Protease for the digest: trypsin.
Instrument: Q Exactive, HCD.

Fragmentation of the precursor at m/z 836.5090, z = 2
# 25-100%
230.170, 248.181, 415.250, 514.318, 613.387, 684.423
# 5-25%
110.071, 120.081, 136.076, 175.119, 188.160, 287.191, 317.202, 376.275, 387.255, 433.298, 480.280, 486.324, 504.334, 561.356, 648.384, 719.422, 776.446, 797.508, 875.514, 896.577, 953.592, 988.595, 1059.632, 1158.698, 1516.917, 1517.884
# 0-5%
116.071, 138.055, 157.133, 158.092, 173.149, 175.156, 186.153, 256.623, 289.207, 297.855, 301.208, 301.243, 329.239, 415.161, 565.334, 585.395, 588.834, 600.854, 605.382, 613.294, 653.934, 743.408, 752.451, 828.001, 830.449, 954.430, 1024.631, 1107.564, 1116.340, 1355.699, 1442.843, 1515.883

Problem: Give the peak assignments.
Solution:
mz,ion
230.170,tag ion
287.191,b1
376.275,y1
387.255,a2
415.250,b2
433.298,y2
486.324,a3
504.334,y3
514.318,b3
561.356,y4
585.395,a4
613.387,b4
648.384,y5
684.423,b5
719.422,y6
776.446,y7
797.508,b6
828.001,prec-NH3^2+
875.514,y8
896.577,b7
953.592,b8
988.595,y9
1024.631,b9
1059.632,y10
1158.698,y11

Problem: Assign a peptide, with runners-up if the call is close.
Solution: (tmt)-GQVVALVGASGAGK(tmt) [99%]

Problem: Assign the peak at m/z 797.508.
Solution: The m/z 797.508 peak is b6, meaning the first 6 residues (GQVVAL), charge 1+.